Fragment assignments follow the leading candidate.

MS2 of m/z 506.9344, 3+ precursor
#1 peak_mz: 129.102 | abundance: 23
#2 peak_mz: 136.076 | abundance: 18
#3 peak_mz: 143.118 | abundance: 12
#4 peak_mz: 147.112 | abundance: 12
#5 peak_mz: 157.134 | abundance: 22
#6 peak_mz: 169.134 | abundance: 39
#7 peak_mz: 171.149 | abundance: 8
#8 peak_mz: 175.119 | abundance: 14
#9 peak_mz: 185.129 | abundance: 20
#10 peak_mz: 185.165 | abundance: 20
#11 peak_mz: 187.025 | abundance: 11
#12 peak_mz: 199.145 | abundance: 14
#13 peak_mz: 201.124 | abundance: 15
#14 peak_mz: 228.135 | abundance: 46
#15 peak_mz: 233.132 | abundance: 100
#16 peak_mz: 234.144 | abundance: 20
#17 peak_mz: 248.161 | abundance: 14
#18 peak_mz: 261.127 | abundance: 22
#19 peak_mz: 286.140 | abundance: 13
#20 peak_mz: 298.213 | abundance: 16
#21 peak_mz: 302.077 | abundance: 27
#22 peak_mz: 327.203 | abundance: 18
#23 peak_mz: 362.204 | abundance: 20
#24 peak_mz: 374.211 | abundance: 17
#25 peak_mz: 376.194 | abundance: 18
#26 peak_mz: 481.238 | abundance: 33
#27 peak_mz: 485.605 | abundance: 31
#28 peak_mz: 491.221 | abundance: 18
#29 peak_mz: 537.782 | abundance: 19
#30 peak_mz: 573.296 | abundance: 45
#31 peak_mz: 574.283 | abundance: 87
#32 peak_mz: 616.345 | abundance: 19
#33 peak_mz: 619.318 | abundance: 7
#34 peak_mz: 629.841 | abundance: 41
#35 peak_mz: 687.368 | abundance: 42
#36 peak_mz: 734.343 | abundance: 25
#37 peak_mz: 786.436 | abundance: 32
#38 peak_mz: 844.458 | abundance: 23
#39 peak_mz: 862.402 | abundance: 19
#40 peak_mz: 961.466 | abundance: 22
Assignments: 175.119 is y1 +R, 376.194 is y3 +SN, 491.221 is y4 +D, 619.318 is y5 +K, 734.343 is y6 +D, 862.402 is y7 +Q, 961.466 is y8 +V, 481.238 is y8^2, 537.782 is y9^2 +I, 573.296 is y10^2 +A, 629.841 is y11^2 +I, 261.127 is b2 +M(ox)I, 374.211 is b3 +I, 233.132 is a2, 485.605 is parent-64^3, 298.213 is IIA internal
Putative peptide: M(ox)IIAIVQDKDSNR (near certain, 99%)
Modified residues: oxidation on M1 | Formula: C63H111N19O22S | Cleavages seen: 10 of 12 | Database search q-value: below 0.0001 | Residues the ladder does not order: M1-I2, S11-N12

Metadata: Sample details: organism: Liquorilactobacillus hordei; strain: TMW 1.1822; material: whole culture cells; treatment: none (single culture); time: 10 hour; medium: water kefir medium. Digestion enzyme: trypsin. Measured on Q Exactive HF (HCD).